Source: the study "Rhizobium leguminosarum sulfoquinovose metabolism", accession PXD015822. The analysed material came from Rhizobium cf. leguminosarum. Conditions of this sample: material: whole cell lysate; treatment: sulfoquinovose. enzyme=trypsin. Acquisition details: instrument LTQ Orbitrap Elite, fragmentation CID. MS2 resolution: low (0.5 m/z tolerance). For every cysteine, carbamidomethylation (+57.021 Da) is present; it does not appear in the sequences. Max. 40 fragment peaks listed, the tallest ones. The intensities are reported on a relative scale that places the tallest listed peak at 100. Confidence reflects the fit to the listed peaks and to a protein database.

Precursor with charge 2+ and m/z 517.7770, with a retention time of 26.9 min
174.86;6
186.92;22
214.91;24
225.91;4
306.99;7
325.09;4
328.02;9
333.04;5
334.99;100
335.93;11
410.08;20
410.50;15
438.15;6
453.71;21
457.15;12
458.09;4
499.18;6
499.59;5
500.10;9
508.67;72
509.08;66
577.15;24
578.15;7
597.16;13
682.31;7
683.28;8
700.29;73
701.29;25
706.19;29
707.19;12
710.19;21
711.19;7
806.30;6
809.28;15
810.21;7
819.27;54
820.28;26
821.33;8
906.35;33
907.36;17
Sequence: KPVIFDCR - 80% / KPVLFDCR - 20%
Leucine and isoleucine cannot be told apart here.
Fragment assignments (top candidate): 334.99 (y2) | 700.29 (b6) | 508.67 (prec-H2O++) | 906.35 (y7) | 701.29 (b6 isotope) | 453.71 (y7++) | 710.19 (y5) | 907.36 (y7 isotope) | 809.28 (y6) | 597.16 (y4) | 683.28 (b6-NH3) | 682.31 (b6-H2O) | 711.19 (y5 isotope) | 306.99 (b3-H2O) | 810.21 (y6 isotope) | 438.15 (b4) | 225.91 (b2) | 325.09 (b3)